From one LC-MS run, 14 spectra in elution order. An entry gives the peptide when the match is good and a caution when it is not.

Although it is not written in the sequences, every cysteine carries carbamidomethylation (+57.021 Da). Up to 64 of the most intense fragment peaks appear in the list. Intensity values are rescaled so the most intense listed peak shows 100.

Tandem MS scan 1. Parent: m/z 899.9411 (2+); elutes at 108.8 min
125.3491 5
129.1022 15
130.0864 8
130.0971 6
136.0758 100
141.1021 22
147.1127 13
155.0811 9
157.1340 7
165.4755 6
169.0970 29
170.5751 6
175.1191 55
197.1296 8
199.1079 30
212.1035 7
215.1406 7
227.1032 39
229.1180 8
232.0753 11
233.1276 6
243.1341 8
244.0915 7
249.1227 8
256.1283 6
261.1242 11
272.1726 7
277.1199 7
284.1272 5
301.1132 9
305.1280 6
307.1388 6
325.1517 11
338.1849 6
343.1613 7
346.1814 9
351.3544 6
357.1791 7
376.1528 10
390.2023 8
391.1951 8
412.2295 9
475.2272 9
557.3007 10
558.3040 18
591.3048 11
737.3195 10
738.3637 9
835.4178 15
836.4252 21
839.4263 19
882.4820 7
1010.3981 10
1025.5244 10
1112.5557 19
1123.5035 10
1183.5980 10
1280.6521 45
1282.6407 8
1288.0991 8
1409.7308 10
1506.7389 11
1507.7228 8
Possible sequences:
#1 GAYPEPASSVTFTVSER with an M+1 precursor (high, 99%)
Calculated mass: 1796.8581 Da | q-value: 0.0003 | Observed mass: 1797.868 Da (M+1 peak) | Residues whose order the peaks leave open: G1-A2, P4-E5, S9-V10, T11-F12, T13-V14, S15-E16
Peak assignments: 175.1191 = y(1)+, 391.1951 = y(3)+, 591.3048 = y(5)+, 839.4263 = y(7)+, 1025.5244 = y(9)+, 1112.5557 = y(10)+, 1183.5980 = y(11)+, 1280.6521 = y(12)+, 1506.7389 = y(14)+, 835.4178 = y(15)++, 256.1283 = int PAS, 343.1613 = int PASS, 136.0758 = imm Y

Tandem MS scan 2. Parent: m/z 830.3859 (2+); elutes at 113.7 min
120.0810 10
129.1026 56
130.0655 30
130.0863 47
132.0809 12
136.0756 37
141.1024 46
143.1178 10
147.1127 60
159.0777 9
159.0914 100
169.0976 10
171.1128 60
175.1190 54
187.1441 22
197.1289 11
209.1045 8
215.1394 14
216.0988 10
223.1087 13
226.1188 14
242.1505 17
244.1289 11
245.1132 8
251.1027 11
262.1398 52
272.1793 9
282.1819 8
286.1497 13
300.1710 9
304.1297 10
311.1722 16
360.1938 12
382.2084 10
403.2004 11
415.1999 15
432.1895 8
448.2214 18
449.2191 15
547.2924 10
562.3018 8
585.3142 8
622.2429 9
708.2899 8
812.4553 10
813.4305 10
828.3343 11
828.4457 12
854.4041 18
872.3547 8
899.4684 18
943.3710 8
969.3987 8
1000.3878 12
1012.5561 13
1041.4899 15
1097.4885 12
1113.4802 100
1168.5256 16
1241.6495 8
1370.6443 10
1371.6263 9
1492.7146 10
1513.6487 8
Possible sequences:
#1 LGASYAAGDAVDVWDK plus a sodium ion in place of a proton (+21.982 Da), site not determined (fairly high, 90%)
Observed mass: 1658.757 Da
Peak assignments: 147.1127 = y(1)+, 262.1398 = y(2)+, 448.2214 = y(3)+, 547.2924 = y(4)+, 854.4041 = y(7)+, 1097.4885 = y(10)+, 1168.5256 = y(11)+, 171.1128 = b(2)+, 242.1505 = b(3)+, 1113.4802 = b(12)+, 1513.6487 = b(15)+, 129.1026 = y(1)-H2O+, 130.0863 = y(1)-NH3+, 244.1289 = y(2)-H2O+, 245.1132 = y(2)-NH3+, 311.1722 = b(4)-H2O+, 143.1178 = a(2)+, 159.0777 = int AS, 216.0988 = int GAS, 223.1087 = int SY-CO, 251.1027 = int SY, 136.0756 = imm Y, 159.0914 = imm W

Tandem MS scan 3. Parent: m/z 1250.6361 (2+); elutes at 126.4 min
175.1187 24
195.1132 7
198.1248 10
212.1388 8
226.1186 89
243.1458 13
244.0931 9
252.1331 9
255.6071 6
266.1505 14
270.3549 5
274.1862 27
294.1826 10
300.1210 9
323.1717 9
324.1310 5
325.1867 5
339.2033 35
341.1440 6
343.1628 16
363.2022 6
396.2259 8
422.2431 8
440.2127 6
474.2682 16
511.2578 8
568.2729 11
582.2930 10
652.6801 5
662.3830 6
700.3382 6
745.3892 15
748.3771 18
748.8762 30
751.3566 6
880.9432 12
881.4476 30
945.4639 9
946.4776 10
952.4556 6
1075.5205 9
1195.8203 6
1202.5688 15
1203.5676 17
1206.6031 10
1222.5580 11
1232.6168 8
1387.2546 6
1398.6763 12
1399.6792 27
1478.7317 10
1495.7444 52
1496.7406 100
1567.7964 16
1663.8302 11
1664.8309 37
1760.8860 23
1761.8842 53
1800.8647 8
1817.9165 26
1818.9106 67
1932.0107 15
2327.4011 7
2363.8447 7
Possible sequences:
#1 GDGPELLGSGHGTDVLIAAGAHTTPR with an M+1 precursor (low, 55%)
#2 M[Oxidation]VQRHAANAPPVSGRAAHWQSGR (very low, 15%)
More than one peptide fits the precursor and some of the fragments.
Observed mass: 2499.258 Da (M+1 peak)
Peak assignments under the best match: 175.1187 = y(1)+, 474.2682 = y(4)+, 1760.8860 = b(19)+, 880.9432 = b(19)++, 1817.9165 = b(20)+, 881.4476 = b(19)++ isotope, 1761.8842 = b(19)+ isotope, 1818.9106 = b(20)+ isotope

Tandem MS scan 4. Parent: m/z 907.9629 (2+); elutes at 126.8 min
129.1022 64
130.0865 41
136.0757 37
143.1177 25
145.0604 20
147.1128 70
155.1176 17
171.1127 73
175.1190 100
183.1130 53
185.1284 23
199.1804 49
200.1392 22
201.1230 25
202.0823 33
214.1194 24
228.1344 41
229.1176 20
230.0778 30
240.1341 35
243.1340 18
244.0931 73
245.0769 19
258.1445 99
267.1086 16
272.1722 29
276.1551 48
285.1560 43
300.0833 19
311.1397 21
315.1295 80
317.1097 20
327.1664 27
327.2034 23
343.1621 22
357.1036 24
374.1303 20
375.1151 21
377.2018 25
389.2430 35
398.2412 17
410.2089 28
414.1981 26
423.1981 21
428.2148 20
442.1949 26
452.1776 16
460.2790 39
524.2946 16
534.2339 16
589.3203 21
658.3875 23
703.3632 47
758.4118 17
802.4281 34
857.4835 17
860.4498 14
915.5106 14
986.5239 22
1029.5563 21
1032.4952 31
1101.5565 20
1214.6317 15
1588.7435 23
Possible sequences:
#1 IGSNDEGLNLVNEAIEK (high, 99%)
Calculated mass: 1813.9058 Da | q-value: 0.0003 | Observed mass: 1813.911 Da | Residues whose order the peaks leave open: I1-G2, N4-L8
Peak assignments: 147.1128 = y(1)+, 276.1551 = y(2)+, 389.2430 = y(3)+, 460.2790 = y(4)+, 589.3203 = y(5)+, 703.3632 = y(6)+, 802.4281 = y(7)+, 915.5106 = y(8)+, 1029.5563 = y(9)+, 171.1127 = b(2)+, 258.1445 = b(3)+, 129.1022 = y(1)-H2O+, 130.0865 = y(1)-NH3+, 240.1341 = b(3)-H2O+, 143.1177 = a(2)+, 285.1560 = int GLN, 315.1295 = int NEA, 317.1097 = int SND, 327.2034 = int NLV, 343.1621 = int VNE, 374.1303 = int GSND, 398.2412 = int GLNL, 414.1981 = int EGLN, 428.2148 = int NEAI

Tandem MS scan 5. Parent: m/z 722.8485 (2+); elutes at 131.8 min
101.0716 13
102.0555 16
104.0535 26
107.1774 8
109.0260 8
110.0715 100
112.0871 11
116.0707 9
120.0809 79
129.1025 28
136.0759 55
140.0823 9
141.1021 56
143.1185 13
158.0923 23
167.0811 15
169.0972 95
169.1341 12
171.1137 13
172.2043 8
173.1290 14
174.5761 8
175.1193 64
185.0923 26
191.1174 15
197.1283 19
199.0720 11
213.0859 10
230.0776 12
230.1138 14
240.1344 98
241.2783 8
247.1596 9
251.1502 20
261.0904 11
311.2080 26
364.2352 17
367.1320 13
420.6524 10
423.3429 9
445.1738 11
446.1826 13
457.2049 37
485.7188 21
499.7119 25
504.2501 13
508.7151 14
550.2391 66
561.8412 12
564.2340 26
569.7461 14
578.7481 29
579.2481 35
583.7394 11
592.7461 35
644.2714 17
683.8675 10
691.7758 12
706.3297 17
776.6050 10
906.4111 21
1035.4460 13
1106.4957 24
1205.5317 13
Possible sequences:
#1 PAAVAEAEAMGNASR (high, 99%)
Calculated mass: 1443.6776 Da | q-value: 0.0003 | Observed mass: 1443.682 Da | Residues whose order the peaks leave open: P1-A2, A7-E8, A9-M10, G11-S14
Peak assignments: 175.1193 = y(1)+, 504.2501 = y(5)+, 706.3297 = y(7)+, 906.4111 = y(9)+, 1035.4460 = y(10)+, 1106.4957 = y(11)+, 169.0972 = b(2)+, 240.1344 = b(3)+, 158.0923 = y(1)-NH3+, 141.1021 = a(2)+, 102.0555 = imm E, 104.0535 = imm M, 112.0871 = imm R-NH3

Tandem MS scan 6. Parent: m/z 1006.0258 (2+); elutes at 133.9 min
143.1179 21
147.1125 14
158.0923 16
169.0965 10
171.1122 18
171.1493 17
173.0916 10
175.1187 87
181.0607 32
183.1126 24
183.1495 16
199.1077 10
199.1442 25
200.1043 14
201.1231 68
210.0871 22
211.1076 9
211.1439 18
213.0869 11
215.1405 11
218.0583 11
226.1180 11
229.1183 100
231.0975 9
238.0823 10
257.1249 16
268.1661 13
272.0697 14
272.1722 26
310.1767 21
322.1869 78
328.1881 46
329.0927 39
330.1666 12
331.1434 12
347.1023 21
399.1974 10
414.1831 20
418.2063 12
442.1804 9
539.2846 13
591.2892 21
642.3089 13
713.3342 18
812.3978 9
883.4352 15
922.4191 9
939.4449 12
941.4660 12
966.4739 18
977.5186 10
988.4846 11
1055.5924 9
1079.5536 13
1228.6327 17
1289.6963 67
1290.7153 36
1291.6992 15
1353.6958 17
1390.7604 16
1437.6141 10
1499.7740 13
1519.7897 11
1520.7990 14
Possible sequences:
#1 EVVVETPLLM[Oxidation]AVASHQDR with an M+1 precursor (fairly high, 90%)
Calculated mass: 2009.0252 Da | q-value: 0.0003 | Observed mass: 2010.037 Da (M+1 peak) | Residues whose order the peaks leave open: E1-V2, V4-T6, P7-M10, A13-H15, Q16-D17
Peak assignments: 175.1187 = y(1)+, 418.2063 = y(3)+, 713.3342 = y(6)+, 812.3978 = y(7)+, 883.4352 = y(8)+, 1353.6958 = y(12)+, 229.1183 = b(2)+, 328.1881 = b(3)+, 158.0923 = y(1)-NH3+, 966.4739 = y(9)-CH4SO+, 1079.5536 = y(10)-CH4SO+, 1289.6963 = y(12)-CH4SO+, 1519.7897 = y(14)-CH4SO+, 211.1076 = b(2)-H2O+, 310.1767 = b(3)-H2O+, 201.1231 = a(2)+, 330.1666 = int VET, 1520.7990 = y(14)-CH4SO+ isotope

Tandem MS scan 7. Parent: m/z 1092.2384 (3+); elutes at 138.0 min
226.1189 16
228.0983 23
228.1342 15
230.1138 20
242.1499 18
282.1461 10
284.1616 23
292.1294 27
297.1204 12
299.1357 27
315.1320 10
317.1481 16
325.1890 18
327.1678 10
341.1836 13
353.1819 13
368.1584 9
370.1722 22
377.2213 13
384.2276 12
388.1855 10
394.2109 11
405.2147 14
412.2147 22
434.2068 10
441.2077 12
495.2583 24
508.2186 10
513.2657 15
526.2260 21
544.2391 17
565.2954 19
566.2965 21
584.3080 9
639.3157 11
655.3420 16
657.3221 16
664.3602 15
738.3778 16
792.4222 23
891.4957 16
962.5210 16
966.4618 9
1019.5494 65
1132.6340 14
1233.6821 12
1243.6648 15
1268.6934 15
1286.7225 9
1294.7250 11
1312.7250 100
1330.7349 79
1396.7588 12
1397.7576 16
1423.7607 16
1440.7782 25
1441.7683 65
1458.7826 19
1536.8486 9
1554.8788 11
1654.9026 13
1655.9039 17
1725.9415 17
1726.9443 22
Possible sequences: no confident match
Observed mass: 3273.693 Da

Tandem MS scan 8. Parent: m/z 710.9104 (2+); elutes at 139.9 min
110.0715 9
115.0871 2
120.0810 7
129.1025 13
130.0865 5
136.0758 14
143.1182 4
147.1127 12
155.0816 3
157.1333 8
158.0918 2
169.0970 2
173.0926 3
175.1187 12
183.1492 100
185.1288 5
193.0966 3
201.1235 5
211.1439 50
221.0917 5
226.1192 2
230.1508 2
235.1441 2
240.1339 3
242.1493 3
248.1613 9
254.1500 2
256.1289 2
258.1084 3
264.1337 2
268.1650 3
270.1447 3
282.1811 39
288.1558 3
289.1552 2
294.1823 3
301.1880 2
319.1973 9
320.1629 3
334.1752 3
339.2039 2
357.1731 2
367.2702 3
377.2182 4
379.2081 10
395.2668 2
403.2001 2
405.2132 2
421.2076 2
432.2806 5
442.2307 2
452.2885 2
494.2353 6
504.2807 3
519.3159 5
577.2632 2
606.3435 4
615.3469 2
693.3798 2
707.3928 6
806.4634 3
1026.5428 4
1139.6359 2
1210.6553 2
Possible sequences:
#1 PIALGYVTSSIATK (high, 99%)
Calculated mass: 1419.7973 Da | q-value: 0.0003 | Observed mass: 1419.806 Da | Residues whose order the peaks leave open: P1-I2
Peak assignments: 147.1127 = y(1)+, 248.1613 = y(2)+, 319.1973 = y(3)+, 432.2806 = y(4)+, 519.3159 = y(5)+, 606.3435 = y(6)+, 707.3928 = y(7)+, 806.4634 = y(8)+, 1026.5428 = y(10)+, 1139.6359 = y(11)+, 1210.6553 = y(12)+, 211.1439 = b(2)+, 282.1811 = b(3)+, 395.2668 = b(4)+, 452.2885 = b(5)+, 615.3469 = b(6)+, 129.1025 = y(1)-H2O+, 130.0865 = y(1)-NH3+, 230.1508 = y(2)-H2O+, 301.1880 = y(3)-H2O+, 183.1492 = a(2)+, 367.2702 = a(4)+, 155.0816 = int AT-H2O, 157.1333 = int IA-CO, 173.0926 = int AT, 185.1288 = int IA, 193.0966 = int GY-CO, 201.1235 = int VT, 221.0917 = int GY, 242.1493 = int ALG, 270.1447 = int VTS-H2O, 288.1558 = int VTS, 320.1629 = int GYV, 334.1752 = int LGY, 405.2132 = int ALGY, 421.2076 = int GYVT, 136.0758 = imm Y

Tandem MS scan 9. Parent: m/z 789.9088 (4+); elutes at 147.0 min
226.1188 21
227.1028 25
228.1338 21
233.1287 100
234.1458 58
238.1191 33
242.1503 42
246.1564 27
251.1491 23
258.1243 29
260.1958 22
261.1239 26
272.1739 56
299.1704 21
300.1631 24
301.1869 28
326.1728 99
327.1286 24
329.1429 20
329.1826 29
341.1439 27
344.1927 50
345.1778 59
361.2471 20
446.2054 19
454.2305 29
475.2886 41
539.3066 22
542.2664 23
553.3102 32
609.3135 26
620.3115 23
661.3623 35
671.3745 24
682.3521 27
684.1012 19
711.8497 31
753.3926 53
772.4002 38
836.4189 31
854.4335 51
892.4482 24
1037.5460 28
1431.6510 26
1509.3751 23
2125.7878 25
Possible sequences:
#1 KGNGPVEATPIDISHRDPIYDFAWLQSK with an M+2 precursor (fairly high, 90%)
Calculated mass: 3153.5883 Da | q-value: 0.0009 | Observed mass: 3155.606 Da (M+2 peak) | Residues whose order the peaks leave open: K1-N3, G4-V6, P10-A23, L25-Q26, S27-K28
Peak assignments: 234.1458 = y(2)+, 475.2886 = y(4)+, 661.3623 = y(5)+, 300.1631 = b(3)+, 553.3102 = b(6)+, 682.3521 = b(7)+, 753.3926 = b(8)+, 854.4335 = b(9)+, 344.1927 = y(3)-H2O+, 345.1778 = y(3)-NH3+, 836.4189 = b(9)-H2O+, 272.1739 = a(3)+, 326.1728 = int PVE, 329.1826 = int LQS

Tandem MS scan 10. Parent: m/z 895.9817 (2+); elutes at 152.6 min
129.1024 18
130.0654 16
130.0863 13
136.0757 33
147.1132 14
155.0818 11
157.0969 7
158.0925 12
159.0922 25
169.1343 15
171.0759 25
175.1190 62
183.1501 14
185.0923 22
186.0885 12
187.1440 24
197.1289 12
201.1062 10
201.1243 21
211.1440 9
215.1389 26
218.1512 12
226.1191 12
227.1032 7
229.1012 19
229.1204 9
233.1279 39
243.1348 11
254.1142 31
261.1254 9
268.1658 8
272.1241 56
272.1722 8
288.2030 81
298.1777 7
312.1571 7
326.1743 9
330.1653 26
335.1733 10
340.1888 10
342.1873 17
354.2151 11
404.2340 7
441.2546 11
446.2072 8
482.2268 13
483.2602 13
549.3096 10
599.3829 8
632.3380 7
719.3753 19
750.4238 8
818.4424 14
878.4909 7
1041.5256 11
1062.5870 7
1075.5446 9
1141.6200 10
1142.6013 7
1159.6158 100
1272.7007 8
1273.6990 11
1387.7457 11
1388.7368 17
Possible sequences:
#1 STTIDLPMLVSSSSPVR with an M+1 precursor (fairly high, 90%)
Calculated mass: 1788.9292 Da | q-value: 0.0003 | Observed mass: 1789.949 Da (M+1 peak) | Residues whose order the peaks leave open: S1-I4, P7-L9, S12-V16
Peak assignments: 175.1190 = y(1)+, 632.3380 = y(6)+, 719.3753 = y(7)+, 818.4424 = y(8)+, 1159.6158 = y(11)+, 1272.7007 = y(12)+, 1387.7457 = y(13)+, 158.0925 = y(1)-NH3+, 354.2151 = y(3)-NH3+, 1141.6200 = y(11)-H2O+, 1142.6013 = y(11)-NH3+, 171.0759 = b(2)-H2O+, 272.1241 = b(3)-H2O+, 312.1571 = int TID-H2O, 326.1743 = int DLP, 330.1653 = int TID, 342.1873 = int LPM, 441.2546 = int PMLV, 1273.6990 = y(12)+ isotope

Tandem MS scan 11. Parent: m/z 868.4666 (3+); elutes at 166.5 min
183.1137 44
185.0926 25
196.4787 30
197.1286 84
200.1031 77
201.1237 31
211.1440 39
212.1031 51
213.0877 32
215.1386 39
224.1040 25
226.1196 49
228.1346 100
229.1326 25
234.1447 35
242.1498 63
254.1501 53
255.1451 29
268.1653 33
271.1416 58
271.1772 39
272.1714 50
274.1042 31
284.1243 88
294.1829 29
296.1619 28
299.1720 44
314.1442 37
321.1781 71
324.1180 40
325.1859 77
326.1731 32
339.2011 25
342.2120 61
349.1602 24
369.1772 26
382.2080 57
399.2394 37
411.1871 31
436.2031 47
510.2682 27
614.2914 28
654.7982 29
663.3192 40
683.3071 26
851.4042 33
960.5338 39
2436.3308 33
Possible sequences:
#1 LGGAAGIAQALGTDLKEGLSDAGVDSSK with an M+2 precursor (low, 60%)
Observed mass: 2602.378 Da (M+2 peak)
Peak assignments: 234.1447 = y(2)+, 321.1781 = y(3)+, 436.2031 = y(4)+, 228.1346 = b(3)+, 299.1720 = b(4)+, 271.1772 = a(4)+

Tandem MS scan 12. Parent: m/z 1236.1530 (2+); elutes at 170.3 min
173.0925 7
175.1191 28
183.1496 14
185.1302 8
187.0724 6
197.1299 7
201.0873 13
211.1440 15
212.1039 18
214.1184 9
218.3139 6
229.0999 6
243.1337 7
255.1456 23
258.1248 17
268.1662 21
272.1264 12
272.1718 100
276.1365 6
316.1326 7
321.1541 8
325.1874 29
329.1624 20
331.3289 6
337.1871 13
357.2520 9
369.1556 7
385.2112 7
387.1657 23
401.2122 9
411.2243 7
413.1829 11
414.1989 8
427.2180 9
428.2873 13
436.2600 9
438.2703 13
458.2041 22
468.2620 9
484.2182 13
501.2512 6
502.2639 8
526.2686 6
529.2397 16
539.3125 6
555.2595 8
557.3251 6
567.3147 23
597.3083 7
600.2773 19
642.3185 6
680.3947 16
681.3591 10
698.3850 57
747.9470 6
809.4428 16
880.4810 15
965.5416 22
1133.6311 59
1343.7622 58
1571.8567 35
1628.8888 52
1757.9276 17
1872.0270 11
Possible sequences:
#1 AEWAAALEGPMPLPAPAVPVTEPR with an M+1 precursor (high, 99%)
Calculated mass: 2469.2726 Da | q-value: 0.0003 | Observed mass: 2470.291 Da (M+1 peak) | Residues whose order the peaks leave open: A1-E2, P10-M11, P12-L13, P14-A15, P16-V18, P19-V20
Peak assignments: 175.1191 = y(1)+, 272.1718 = y(2)+, 401.2122 = y(3)+, 502.2639 = y(4)+, 698.3850 = y(6)+, 965.5416 = y(9)+, 1133.6311 = y(11)+, 1343.7622 = y(13)+, 1571.8567 = y(15)+, 1628.8888 = y(16)+, 1757.9276 = y(17)+, 201.0873 = b(2)+, 387.1657 = b(3)+, 458.2041 = b(4)+, 529.2397 = b(5)+, 600.2773 = b(6)+, 255.1456 = y(2)-NH3+, 681.3591 = y(6)-NH3+, 369.1556 = b(3)-H2O+, 173.0925 = a(2)+, 183.1496 = int PL-CO, 185.1302 = int AL, 187.0724 = int EG, 197.1299 = int VP, 211.1440 = int PL, 214.1184 = int AAA, 229.0999 = int PM, 243.1337 = int LE, 258.1248 = int WA, 268.1662 = int PAV, 329.1624 = int WAA, 337.1871 = int PAPA, 385.2112 = int AALE, 427.2180 = int PVTE

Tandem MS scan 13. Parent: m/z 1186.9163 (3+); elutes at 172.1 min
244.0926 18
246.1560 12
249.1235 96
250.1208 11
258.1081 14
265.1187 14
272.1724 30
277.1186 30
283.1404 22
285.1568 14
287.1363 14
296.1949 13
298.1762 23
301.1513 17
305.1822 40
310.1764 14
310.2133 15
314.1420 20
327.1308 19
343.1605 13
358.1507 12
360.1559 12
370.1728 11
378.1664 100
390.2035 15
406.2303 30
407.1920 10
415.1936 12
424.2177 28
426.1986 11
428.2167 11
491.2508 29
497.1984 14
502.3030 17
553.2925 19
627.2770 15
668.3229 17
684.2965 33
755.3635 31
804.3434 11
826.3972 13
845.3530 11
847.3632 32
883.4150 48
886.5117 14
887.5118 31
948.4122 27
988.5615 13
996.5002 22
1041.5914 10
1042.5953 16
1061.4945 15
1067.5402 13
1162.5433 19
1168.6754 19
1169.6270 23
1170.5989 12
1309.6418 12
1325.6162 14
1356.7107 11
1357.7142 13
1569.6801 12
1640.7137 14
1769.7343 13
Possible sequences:
#1 TQANTGACSISSDAN[Deamidated]GAVLTLTLNQALGASDFTTGK with an M+2 precursor (medium, 75%)
#2 TQANTGACSISSDANGAVLTLTLNQALGASDFTTGK with an M+3 precursor (very low, 15%)
The extra dalton could be deamidation or an isotope peak.
Observed mass: 3557.727 Da (M+2 peak)
Peak assignments under the best match: 305.1822 = y(3)+, 406.2303 = y(4)+, 553.2925 = y(5)+, 668.3229 = y(6)+, 755.3635 = y(7)+, 826.3972 = y(8)+, 883.4150 = y(9)+, 996.5002 = y(10)+, 1067.5402 = y(11)+, 1309.6418 = y(13)+, 301.1513 = b(3)+, 415.1936 = b(4)+, 283.1404 = b(3)-H2O+, 627.2770 = b(7)-NH3+, 244.0926 = int AN[Deamidated]G, 287.1363 = int ANT, 343.1605 = int N[Deamidated]GAV, 407.1920 = int FTTG

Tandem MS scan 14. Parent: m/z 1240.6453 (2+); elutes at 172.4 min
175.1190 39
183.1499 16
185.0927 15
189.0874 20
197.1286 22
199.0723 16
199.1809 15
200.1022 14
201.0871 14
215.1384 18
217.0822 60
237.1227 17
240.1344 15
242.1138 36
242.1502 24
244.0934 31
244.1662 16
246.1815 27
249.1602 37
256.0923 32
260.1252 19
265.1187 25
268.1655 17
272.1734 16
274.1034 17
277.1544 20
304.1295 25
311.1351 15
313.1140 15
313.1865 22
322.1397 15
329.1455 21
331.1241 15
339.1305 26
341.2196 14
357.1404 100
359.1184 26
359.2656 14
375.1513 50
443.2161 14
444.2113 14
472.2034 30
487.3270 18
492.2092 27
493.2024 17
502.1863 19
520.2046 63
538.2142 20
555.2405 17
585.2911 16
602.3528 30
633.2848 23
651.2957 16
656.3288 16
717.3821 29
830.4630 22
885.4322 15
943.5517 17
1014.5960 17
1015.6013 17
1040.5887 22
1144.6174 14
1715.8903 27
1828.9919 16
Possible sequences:
#1 DTGTYILGGTDEIQALLDDQIVK with an M+2 precursor (fairly high, 85%)
#2 DTGTYILGGTDEIQ[Deamidated]ALLDDQIVK with an M+1 precursor (very low, 10%)
The extra dalton could be deamidation or an isotope peak.
Calculated mass: 2477.2537 Da | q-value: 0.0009 | Observed mass: 2479.276 Da (M+2 peak) | Residues whose order the peaks leave open: D1-T2, L7-A15, V22-K23
Peak assignments under the best match: 246.1815 = y(2)+, 359.2656 = y(3)+, 487.3270 = y(4)+, 602.3528 = y(5)+, 717.3821 = y(6)+, 830.4630 = y(7)+, 943.5517 = y(8)+, 217.0822 = b(2)+, 274.1034 = b(3)+, 375.1513 = b(4)+, 538.2142 = b(5)+, 651.2957 = b(6)+, 199.0723 = b(2)-H2O+, 256.0923 = b(3)-H2O+, 357.1404 = b(4)-H2O+, 520.2046 = b(5)-H2O+, 633.2848 = b(6)-H2O+, 189.0874 = a(2)+, 242.1138 = int TGT-H2O, 260.1252 = int TGT, 304.1295 = int GTY-H2O, 313.1865 = int IQA, 322.1397 = int GTY, 331.1241 = int GGTD, 341.2196 = int QIV, 359.1184 = int DDQ, 472.2034 = int LDDQ

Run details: The biological material was derived from Chlamydomonas reinhardtii. Isolated cilia lysed in Tris/SDS buffer with sonication, 60 µg protein digested with trypsin and desalted; nano-LC on a 50 cm C18 column, Q Exactive HF, in-source collision-induced dissociation MS/MS for N-glycopeptide identification. Sample details: strain: M32; genotype: wild type; material: isolated cilia. The proteins were cleaved with trypsin. Run on Q Exactive HF, fragmented with HCD.